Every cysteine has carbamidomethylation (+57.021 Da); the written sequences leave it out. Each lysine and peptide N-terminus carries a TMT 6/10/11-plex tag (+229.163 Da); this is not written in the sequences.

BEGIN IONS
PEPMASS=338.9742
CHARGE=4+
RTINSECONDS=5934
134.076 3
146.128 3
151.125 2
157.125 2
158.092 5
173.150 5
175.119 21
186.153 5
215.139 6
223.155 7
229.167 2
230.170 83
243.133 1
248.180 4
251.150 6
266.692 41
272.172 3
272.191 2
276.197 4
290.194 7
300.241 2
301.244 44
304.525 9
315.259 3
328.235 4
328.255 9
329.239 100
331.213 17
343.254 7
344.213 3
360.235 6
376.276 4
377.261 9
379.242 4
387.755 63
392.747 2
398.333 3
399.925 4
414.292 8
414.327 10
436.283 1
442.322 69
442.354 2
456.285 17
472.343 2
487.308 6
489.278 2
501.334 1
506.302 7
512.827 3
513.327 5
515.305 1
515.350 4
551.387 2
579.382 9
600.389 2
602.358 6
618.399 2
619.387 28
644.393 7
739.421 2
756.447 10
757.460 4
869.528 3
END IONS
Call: VLHLEKR
Assignment confidence: 99%
Mods: only the fixed ones; Chemical formula: C56[13C]8H111N15[15N]2O14; Mass error: -2.1 ppm; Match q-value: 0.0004; Protein's organism: Homo sapiens; Stretches of unproven order: none
Fragment assignments: 175.119: y1 +R, 266.692: y2^2 +K, 331.213: y3^2 +E, 387.755: y4^2 +L, 456.285: y5^2 +H, 304.525: y5^3, 512.827: y6^2 +L, 329.239: b1 +V, 442.322: b2 +L, 579.382: b3 +H, 290.194: b3^2, 158.092: y1-NH3, 515.350: y2-NH3, 644.393: y3-NH3, 379.242: y4-NH3^2, 301.244: a1, 414.327: a2, 551.387: a3, 215.139: int(LE-CO), 223.155: int(LH-CO), 243.133: int(LE), 251.150: int(LH), 487.308: int(EK), 600.389: int(LEK), 230.170: whole tag

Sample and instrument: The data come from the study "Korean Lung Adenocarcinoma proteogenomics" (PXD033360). This sample is of Homo sapiens origin. The proteins had been digested by trypsin. The instrument in this experiment was Q Exactive; ions were fragmented by HCD.